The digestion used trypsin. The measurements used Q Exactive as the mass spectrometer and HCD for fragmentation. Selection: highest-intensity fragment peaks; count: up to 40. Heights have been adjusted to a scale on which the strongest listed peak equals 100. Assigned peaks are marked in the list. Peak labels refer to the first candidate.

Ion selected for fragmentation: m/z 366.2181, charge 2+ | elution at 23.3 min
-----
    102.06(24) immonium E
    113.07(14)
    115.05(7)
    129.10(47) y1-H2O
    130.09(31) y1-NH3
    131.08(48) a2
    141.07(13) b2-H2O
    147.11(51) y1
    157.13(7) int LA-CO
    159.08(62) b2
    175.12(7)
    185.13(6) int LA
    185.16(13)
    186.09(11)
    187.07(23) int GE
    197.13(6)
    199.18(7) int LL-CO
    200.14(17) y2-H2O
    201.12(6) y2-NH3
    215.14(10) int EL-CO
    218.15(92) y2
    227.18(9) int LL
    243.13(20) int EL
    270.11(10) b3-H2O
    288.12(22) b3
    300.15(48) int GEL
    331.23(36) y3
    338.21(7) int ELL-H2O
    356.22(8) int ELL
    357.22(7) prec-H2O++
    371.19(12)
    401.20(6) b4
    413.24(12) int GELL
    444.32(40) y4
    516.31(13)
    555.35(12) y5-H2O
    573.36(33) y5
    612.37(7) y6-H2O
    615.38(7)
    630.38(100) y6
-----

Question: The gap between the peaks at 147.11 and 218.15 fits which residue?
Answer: The residue mass of alanine (A) is 71.04, which matches the gap of 71.04.

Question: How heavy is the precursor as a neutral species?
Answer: 730.422 Da, i.e. (m/z − 1.00728) × 2.

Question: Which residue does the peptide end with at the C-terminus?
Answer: K (lysine).

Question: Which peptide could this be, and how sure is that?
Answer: TGELLAK
Conf.: almost certain

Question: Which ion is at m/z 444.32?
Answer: Ion y4 is the peak at m/z 444.32: the last 4 residues (LLAK), charge 1+.